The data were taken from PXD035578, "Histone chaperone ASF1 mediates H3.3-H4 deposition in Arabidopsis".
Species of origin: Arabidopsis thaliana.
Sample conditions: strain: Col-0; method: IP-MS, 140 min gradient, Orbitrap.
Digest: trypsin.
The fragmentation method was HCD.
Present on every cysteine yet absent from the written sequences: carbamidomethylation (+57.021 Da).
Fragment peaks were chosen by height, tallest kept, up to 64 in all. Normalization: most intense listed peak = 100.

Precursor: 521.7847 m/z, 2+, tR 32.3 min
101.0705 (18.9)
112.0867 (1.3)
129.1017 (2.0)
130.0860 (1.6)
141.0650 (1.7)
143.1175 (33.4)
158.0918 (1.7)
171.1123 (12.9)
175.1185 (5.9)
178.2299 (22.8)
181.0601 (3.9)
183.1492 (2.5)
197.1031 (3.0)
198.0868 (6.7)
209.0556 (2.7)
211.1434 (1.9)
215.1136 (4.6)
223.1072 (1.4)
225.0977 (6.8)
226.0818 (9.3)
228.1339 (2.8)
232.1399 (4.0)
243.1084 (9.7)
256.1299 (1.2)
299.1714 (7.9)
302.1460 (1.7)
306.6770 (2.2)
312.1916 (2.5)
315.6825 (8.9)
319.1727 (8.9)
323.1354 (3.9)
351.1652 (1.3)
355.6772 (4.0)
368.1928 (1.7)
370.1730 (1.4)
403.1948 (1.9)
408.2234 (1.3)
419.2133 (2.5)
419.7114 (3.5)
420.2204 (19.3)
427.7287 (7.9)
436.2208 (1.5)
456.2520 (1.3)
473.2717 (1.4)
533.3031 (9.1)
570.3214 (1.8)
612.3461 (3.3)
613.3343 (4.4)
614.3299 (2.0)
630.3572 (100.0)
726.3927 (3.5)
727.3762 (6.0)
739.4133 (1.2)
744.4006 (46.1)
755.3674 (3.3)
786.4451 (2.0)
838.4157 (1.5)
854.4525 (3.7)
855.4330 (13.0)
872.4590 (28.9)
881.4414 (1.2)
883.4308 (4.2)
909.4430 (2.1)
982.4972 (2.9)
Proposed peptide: AVQNPLTSGR
Chance of being right: 99%
Also possible: none close
Mods: none
Formula: C43H75N15O15
Precursor mass error: -1.8 ppm
Matched intensity: 78%
Order taken from the database: A1-V2
Fragment annotation: 101.0705 -> immonium Q, 112.0867 -> immonium R-NH3, 143.1175 -> a2, 158.0918 -> y1-NH3, 171.1123 -> b2, 175.1185 -> y1, 183.1492 -> PL-CO internal, 211.1434 -> PL internal, 215.1136 -> y2-NH3, 228.1339 -> VQ internal, 232.1399 -> y2, 243.1084 -> QN internal, 299.1714 -> b3, 302.1460 -> y3-NH3, 306.6770 -> y6-H2O²⁺, 312.1916 -> PLT internal, 315.6825 -> y6²⁺, 319.1727 -> y3, 403.1948 -> y4-NH3, 420.2204 -> y4, 427.7287 -> y8-H2O²⁺, 533.3031 -> y5, 612.3461 -> y6-H2O, 613.3343 -> y6-NH3, 630.3572 -> y6, 726.3927 -> y7-H2O, 727.3762 -> y7-NH3, 744.4006 -> y7, 854.4525 -> y8-H2O, 855.4330 -> y8-NH3, 872.4590 -> y8